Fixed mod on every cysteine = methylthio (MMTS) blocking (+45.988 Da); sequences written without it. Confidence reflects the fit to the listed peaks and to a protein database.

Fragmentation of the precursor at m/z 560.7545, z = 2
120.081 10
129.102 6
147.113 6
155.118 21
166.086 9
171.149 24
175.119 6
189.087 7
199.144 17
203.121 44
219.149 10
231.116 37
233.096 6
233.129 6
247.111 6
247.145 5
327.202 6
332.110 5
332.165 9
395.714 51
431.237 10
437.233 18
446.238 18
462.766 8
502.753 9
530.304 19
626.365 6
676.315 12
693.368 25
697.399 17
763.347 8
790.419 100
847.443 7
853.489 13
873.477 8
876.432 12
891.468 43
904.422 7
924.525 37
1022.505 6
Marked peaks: y1 = 147.113 | y6 = 676.315 | y8 = 904.422 | b3 = 332.110 | y1-H2O = 129.102 | a2 = 189.087
Candidates:
#1 DTDLGDVEEK: fairly high
PTMs: none | Elemental formula: C45H73N11O22 | Share of listed intensity explained: 6%

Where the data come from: The sample was sourced from Rattus norvegicus. Sample conditions: strain: BXH6 recombinant inbred; material: liver; genotype: wild type. The digesting enzyme was trypsin. The instrument was Orbitrap Exploris 480, and the fragmentation method was HCD.